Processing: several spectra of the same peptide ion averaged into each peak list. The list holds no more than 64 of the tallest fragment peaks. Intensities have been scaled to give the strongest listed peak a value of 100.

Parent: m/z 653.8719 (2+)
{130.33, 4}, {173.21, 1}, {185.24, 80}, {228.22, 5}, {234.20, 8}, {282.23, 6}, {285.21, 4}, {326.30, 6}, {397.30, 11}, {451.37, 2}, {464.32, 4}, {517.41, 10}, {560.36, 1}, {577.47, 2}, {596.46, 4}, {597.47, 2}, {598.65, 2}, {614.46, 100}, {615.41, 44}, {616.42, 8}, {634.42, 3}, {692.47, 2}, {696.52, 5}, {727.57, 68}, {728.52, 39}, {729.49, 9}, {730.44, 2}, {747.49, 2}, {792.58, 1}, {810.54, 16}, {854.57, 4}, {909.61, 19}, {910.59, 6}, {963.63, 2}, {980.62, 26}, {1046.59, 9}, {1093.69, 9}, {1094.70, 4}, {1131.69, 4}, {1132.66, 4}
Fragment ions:
y2 234.20
y6 696.52
y7 810.54
y8 909.61
y9 980.62
y10 1093.69
y7-H2O 792.58
y9-NH3 963.63
y8 13C 910.59
y10 13C 1094.70
Top candidate: VNIAVNSVYISK (prob. 90%)
PTMs: none
Calculated mass: 1305.7293 Da
Matched intensity: 18%
Backbone bonds with an ion: 6 of 11

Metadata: Sampled organism(s): Zea mays. Method used for fragmentation: HCD. Fragment m/z values are accurate only to about 0.5.